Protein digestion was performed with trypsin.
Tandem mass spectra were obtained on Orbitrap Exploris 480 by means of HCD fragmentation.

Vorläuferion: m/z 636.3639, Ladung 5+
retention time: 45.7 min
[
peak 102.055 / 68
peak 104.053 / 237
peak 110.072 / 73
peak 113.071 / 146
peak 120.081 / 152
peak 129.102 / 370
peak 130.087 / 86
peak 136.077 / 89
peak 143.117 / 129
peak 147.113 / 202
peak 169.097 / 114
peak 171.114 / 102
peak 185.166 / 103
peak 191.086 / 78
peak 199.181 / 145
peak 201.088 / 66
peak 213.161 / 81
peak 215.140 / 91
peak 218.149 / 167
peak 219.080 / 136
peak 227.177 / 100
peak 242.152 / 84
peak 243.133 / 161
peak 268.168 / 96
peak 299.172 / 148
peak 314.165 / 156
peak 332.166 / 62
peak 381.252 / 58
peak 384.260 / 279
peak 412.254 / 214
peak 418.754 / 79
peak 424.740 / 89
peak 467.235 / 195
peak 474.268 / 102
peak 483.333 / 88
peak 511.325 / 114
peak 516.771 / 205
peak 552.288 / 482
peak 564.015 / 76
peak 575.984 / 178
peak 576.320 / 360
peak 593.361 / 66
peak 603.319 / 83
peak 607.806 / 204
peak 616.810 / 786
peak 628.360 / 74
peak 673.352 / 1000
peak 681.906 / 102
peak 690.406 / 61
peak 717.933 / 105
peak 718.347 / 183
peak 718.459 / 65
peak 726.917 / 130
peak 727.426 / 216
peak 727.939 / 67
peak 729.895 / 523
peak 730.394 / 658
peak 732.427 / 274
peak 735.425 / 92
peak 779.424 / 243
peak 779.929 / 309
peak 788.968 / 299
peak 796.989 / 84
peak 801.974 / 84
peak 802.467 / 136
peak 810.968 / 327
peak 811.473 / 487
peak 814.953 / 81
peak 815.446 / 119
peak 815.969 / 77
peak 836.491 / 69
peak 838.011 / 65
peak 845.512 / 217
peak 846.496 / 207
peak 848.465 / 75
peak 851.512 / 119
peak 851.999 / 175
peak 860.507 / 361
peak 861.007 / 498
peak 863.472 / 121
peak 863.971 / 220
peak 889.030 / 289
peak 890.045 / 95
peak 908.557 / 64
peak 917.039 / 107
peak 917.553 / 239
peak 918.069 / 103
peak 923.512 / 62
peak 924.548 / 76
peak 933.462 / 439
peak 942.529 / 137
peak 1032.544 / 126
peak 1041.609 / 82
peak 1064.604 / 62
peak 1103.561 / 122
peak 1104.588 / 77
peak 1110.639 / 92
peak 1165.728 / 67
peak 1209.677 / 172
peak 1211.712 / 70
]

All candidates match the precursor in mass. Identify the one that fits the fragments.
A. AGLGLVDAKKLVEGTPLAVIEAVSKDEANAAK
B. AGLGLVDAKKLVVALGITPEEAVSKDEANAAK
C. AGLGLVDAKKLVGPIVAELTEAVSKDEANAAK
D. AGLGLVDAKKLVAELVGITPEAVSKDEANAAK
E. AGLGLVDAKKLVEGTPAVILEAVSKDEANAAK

Answer E: AGLGLVDAKKLVEGTPAVILEAVSKDEANAAK.

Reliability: confident
Annotated peaks:
147.113 → y1+
218.149 → y2+
474.268 → y5+
603.319 → y6+
718.347 → y7+
933.462 → y9+
467.235 → y9++
1032.544 → y10+
516.771 → y10++
1103.561 → y11+
552.288 → y11++
616.810 → y12++
673.352 → y13++
729.895 → y14++
779.424 → y15++
814.953 → y16++
863.472 → y17++
575.984 → y17+++
242.152 → b3+
299.172 → b4+
412.254 → b5+
511.325 → b6+
1165.728 → b12+
726.917 → b15++
810.968 → b17++
860.507 → b18++
917.039 → b19++
129.102 → y1-H2O+
130.087 → y1-NH3+
607.806 → y12-H2O++
1104.588 → y22-NH3++
801.974 → b17-H2O++
802.467 → b17-NH3++
851.512 → b18-H2O++
851.999 → b18-NH3++
384.260 → a5+
483.333 → a6+
143.117 → int. GL-CO
169.097 → int. PA
171.114 → int. GL
185.166 → int. LV-CO
199.181 → int. IL-CO
201.088 → int. EA
213.161 → int. LV
215.140 → int. LE-CO
227.177 → int. IL
243.133 → int. LE
268.168 → int. PAV
381.252 → int. PAVI
102.055 → imm E
576.320 → y17+++ isotope
727.426 → b15++ isotope
730.394 → y14++ isotope
779.929 → y15++ isotope
811.473 → b17++ isotope
861.007 → b18++ isotope
863.971 → y17++ isotope